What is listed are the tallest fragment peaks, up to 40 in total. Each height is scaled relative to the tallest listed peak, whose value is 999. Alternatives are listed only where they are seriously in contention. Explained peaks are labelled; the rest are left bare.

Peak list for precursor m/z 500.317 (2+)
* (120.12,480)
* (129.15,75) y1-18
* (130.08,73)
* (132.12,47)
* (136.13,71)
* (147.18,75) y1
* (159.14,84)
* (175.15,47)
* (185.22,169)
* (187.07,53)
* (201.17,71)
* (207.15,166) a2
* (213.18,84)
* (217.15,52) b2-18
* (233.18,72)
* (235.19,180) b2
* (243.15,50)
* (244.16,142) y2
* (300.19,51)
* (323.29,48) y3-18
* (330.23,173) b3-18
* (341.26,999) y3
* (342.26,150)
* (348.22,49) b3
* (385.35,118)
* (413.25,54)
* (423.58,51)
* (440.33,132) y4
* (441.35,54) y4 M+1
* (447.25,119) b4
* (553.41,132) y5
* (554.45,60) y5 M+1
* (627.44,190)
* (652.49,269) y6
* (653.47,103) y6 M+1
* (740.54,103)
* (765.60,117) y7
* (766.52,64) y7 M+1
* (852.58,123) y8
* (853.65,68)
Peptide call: FSIVIVPPK
P(correct): 0.99
PTMs: none; Backbone bonds with an ion: 8 of 8; Source protein: Transcriptional regulator, ArsR family (Nmar_0472, A9A182); Residues: 99-107; Taxon: Nitrosopumilus maritimus; Stretches of unproven order: none

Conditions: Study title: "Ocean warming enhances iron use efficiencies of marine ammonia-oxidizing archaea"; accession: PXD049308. In terms of species, the sample is from Nitrosopumilus maritimus SCM1. Digestion was done with trypsin. Acquisition was done on Orbitrap Fusion. Fragment m/z values are accurate only to about 0.5.